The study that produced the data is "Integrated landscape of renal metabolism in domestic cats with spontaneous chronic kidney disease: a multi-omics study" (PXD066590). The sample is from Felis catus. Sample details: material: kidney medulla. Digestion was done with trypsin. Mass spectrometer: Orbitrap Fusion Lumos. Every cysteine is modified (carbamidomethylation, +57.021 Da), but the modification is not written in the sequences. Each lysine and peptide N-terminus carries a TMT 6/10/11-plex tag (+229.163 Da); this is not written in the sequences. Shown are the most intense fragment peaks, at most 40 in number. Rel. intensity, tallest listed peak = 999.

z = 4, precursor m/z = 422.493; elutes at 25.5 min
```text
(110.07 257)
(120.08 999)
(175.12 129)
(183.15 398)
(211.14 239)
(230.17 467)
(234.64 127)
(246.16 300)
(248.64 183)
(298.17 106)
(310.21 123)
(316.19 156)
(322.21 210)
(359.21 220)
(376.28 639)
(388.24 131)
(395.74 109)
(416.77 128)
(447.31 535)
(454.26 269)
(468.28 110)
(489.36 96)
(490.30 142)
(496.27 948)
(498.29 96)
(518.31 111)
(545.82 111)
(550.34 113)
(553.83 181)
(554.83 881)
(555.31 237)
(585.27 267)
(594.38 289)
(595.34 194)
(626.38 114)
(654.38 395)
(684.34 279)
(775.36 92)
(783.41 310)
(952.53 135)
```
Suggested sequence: EHVVPIVVSHN[Deamidated]AR
Match probability: 95%
Modifications: deamidation on N11
Theoretical neutral mass: 1685.9416 Da
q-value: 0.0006
From protein: Cadherin domain-containing protein (CDH16, A0ABI7W4K3)
Observed mass: 1685.943 Da
Annotated peaks:
175.12  y1
246.16  y2
585.27  y5
684.34  y6
783.41  y7
359.21  b1
496.27  b2
248.64  b2(2+)
595.34  b3
298.17  b3(2+)
468.28  a2
310.21  int. VPI
110.07  H immonium
230.17  cleaved tag